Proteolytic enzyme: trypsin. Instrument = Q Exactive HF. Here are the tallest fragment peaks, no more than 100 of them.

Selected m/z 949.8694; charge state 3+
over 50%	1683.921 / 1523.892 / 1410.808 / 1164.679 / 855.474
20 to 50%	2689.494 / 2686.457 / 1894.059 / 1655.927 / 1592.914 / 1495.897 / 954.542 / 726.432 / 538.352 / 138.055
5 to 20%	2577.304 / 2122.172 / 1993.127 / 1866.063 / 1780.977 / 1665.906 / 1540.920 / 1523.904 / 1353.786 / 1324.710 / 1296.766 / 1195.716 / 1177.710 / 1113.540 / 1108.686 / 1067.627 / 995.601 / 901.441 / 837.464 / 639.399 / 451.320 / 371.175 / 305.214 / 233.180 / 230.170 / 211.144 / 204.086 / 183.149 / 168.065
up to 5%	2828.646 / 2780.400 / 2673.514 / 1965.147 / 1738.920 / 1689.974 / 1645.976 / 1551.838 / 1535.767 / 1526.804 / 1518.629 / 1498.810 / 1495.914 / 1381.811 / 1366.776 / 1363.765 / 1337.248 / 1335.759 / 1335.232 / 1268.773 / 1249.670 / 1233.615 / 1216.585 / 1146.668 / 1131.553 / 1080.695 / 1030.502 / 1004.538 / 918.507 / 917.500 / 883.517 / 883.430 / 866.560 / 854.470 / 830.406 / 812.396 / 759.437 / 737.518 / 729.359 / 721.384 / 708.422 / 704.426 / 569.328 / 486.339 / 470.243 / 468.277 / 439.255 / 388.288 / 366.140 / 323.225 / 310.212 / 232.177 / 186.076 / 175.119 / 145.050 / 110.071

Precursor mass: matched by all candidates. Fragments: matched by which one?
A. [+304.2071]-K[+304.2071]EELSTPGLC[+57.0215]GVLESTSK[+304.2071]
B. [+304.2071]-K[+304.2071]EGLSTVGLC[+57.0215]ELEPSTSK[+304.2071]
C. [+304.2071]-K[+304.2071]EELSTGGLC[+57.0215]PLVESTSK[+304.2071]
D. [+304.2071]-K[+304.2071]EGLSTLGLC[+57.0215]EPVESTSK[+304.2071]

[+304.2071]-K[+304.2071]EELSTGGLC[+57.0215]PLVESTSK[+304.2071], labeled C. Matched b and y fragment ions: 16 for A, 7 for B, 24 for C and 11 for D.

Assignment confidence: 99%
Fragment assignments:
mz,ion
1683.921,b10
1410.808,b8
1164.679,y8
855.474,y5
1523.892,b9
1655.927,a10
726.432,y4
954.542,y6
1894.059,b12
1495.897,a9
538.352,y2
1108.686,b4
639.399,y3
451.320,y1
1353.786,b7
1195.716,b5
1324.710,y9
995.601,b3
1296.766,b6
1866.063,a12
837.464,y5-H2O
211.144,internal PL
371.175,internal LC[+57.0215]P
1067.627,y7
183.149,internal PL-CO
1177.710,b5-H2O
1993.127,b13
1665.906,b10-H2O
2122.172,b14
305.214,whole tag
1780.977,b11
737.518,b1
1551.838,y12
310.212,internal PLV
1146.668,y8-H2O
1080.695,a4
1268.773,a6
866.560,b2
439.255,internal PLVE
470.243,internal C[+57.0215]PLV
708.422,y4-H2O